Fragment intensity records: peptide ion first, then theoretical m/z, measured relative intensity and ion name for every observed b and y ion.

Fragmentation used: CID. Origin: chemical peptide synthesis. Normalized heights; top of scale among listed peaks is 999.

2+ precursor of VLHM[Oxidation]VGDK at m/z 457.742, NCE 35
147.113;57 "y1"
213.160;70 "b2"
249.131;16 "b4^2"
262.140;18 "y2"
283.136;22 "y5^2"
327.176;26 "b6^2"
350.219;111 "b3"
351.666;999 "y6^2"
384.689;27 "b7^2"
408.208;168 "y7^2"
418.230;72 "y4"
497.254;42 "b4"
565.265;153 "y5"
596.323;38 "b5"
653.344;22 "b6"
702.324;409 "y6"
768.371;97 "b7"
815.408;18 "y7"

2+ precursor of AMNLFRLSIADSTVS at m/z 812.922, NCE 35
306.166;16 "y3"
317.128;27 "b3"
393.198;61 "y4"
430.212;43 "b4"
467.252;8 "b8^2"
508.225;74 "y5"
523.794;21 "b9^2"
559.313;45 "b10^2"
577.280;44 "b5"
579.262;232 "y6"
598.320;8 "y11^2"
616.826;208 "b11^2"
654.862;21 "y12^2"
660.342;200 "b12^2"
710.866;287 "b13^2"
711.883;63 "y13^2"
733.381;360 "b6"
760.401;881 "b14^2"
777.403;29 "y14^2"
779.378;70 "y8"
846.465;256 "b7"
892.462;65 "y9"
933.497;422 "b8"
1046.582;999 "b9"
1048.563;106 "y10"
1117.619;474 "b10"
1195.632;62 "y11"
1232.646;336 "b11"
1308.716;25 "y12"
1319.678;124 "b12"
1420.725;110 "b13"
1422.759;15 "y13"
1519.794;1 "b14"

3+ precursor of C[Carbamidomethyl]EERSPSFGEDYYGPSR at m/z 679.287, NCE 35
208.616;1 "y4^2"
262.151;30 "y2"
288.116;5 "b4^2"
290.081;52 "b2"
290.148;52 "y5^2"
331.632;11 "b5^2"
359.204;190 "y3"
371.680;24 "y6^2"
380.158;21 "b6^2"
416.225;995 "y4"
419.123;31 "b3"
423.674;50 "b7^2"
429.193;20 "y7^2"
493.714;17 "y8^2"
497.208;153 "b8^2"
522.225;55 "y9^2"
525.719;175 "b9^2"
575.224;77 "b4"
579.289;999 "y5"
590.240;394 "b10^2"
595.759;142 "y10^2"
639.275;216 "y11^2"
647.754;747 "b11^2"
662.256;283 "b5"
687.802;18 "y12^2"
729.286;736 "b12^2"
731.318;65 "y13^2"
742.352;344 "y6"
759.309;18 "b6"
809.368;59 "y14^2"
810.817;678 "b13^2"
839.328;260 "b14^2"
846.341;181 "b7"
857.379;435 "y7"
873.890;245 "y15^2"
887.854;16 "b15^2"
931.370;36 "b16^2"
938.411;16 "y16^2"
986.421;108 "y8"
993.409;157 "b8"
1043.443;213 "y9"
1050.431;55 "b9"
1179.474;40 "b10"
1190.511;23 "y10"
1277.543;25 "y11"
1294.500;44 "b11"
1374.596;1 "y12"
1457.564;22 "b12"
1461.628;1 "y13"
1620.627;1 "b13"
1677.649;1 "b14"

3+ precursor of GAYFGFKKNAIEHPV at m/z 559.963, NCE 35
215.139;171 "y2"
241.124;1 "y4^2"
292.129;88 "b3"
297.666;2 "y5^2"
333.184;7 "y6^2"
352.198;22 "y3"
386.195;22 "b7^2"
390.206;7 "y7^2"
439.198;21 "b4"
450.242;7 "b8^2"
454.253;42 "y8^2"
481.241;44 "y4"
496.219;19 "b5"
507.264;38 "b9^2"
542.782;20 "b10^2"
591.835;48 "y10^2"
594.325;67 "y5"
599.324;15 "b11^2"
620.346;340 "y11^2"
643.287;20 "b6"
663.846;11 "b12^2"
665.362;53 "y6"
693.880;361 "y12^2"
732.375;999 "b13^2"
771.382;17 "b7"
775.412;275 "y13^2"
779.405;51 "y7"
810.930;1 "y14^2"
899.477;31 "b8"
907.500;20 "y8"
1013.520;1 "b9"
1035.595;5 "y9"
1084.557;1 "b10"
1182.663;1 "y10"
1197.641;1 "b11"
1326.684;3 "b12"

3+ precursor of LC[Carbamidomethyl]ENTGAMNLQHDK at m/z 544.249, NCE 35
200.103;10 "y3^2"
262.140;30 "y2"
264.132;2 "y4^2"
274.122;176 "b2"
320.674;17 "y5^2"
377.696;22 "y6^2"
399.199;66 "y3"
403.165;41 "b3"
443.216;98 "y7^2"
478.735;45 "y8^2"
507.245;269 "y9^2"
517.208;57 "b4"
527.257;117 "y4"
557.769;21 "y10^2"
614.791;234 "y11^2"
618.255;9 "b5"
640.341;30 "y5"
675.277;10 "b6"
679.312;999 "y12^2"
685.303;60 "b12^2"
742.816;71 "b13^2"
746.314;36 "b7"
754.384;53 "y6"
759.327;972 "y13^2"
877.354;9 "b8"
885.425;36 "y7"
956.462;11 "y8"
991.397;15 "b9"
1013.483;20 "y9"
1104.481;2 "b10"
1114.531;4 "y10"
1228.574;1 "y11"
1232.540;2 "b11"

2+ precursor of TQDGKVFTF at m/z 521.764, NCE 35
166.086;223 "y1"
230.114;344 "b2"
267.134;161 "y2"
321.186;8 "y5^2"
345.140;78 "b3"
402.162;15 "b4"
407.211;17 "y7^2"
414.202;39 "y3"
439.224;174 "b8^2"
471.240;71 "y8^2"
513.271;590 "y4"
530.257;26 "b5"
629.325;53 "b6"
641.366;17 "y5"
698.387;159 "y6"
776.394;210 "b7"
813.414;999 "y7"
877.441;224 "b8"
941.473;4 "y8"